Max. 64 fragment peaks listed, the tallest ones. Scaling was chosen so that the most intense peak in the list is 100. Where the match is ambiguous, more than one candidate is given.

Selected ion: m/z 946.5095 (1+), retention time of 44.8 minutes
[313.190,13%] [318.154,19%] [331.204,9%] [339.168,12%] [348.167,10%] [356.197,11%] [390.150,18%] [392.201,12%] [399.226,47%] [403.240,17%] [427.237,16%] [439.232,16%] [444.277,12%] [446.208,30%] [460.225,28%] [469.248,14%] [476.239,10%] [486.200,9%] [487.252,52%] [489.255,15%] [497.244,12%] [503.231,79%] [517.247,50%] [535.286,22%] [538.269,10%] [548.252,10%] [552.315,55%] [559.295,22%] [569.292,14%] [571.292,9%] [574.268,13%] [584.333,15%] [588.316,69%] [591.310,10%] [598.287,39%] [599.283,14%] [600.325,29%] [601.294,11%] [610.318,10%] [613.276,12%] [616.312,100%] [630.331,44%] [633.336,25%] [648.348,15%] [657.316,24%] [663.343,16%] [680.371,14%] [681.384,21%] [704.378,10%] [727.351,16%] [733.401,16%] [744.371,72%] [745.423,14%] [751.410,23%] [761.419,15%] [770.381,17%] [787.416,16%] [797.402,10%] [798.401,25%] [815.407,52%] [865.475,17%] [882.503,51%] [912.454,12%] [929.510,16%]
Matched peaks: y3 331.204, y4 444.277, y5 591.310, y6 648.348, y7 761.419, b4 356.197, b5 503.231, b6 616.312, b7 744.371, b8 815.407, y3-H2O 313.190, y5-NH3 574.268, y6-CH4SO 584.333, b4-NH3 339.168, b5-CH4SO 439.232, b5-NH3 486.200, b6-CH4SO 552.315, b6-H2O 598.287, b6-NH3 599.283, b7-CH4SO 680.371, b7-NH3 727.351, b8-CH4SO 751.410, b8-H2O 797.402, b8-NH3 798.401, a6 588.316, a8 787.416, precursor-CH4SO 882.503, precursor-NH3 929.510, QIGM(ox) internal 446.208, M(ox)IQA internal 460.225
Proposed peptide: GQIGM(ox)IQAL (99%)
Elemental formula: C40H71N11O13S | Error: +7.3 ppm | Share of listed intensity explained: 57% | Bonds covered: 7 of 8 | Neutral mass: 945.502 Da | Stretches of unproven order: G1-Q2

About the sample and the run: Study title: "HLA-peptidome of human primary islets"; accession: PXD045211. Sample: Homo sapiens. Sample conditions: material: pancreatic islets; clinical group: non-diabetic donor; treatment: none (untreated); extract: HLA class I-bound peptides (W6/32 immunoprecipitation). The peptides under study were measured in the absence of a protease digestion step. These spectra were measured on timsTOF SCP.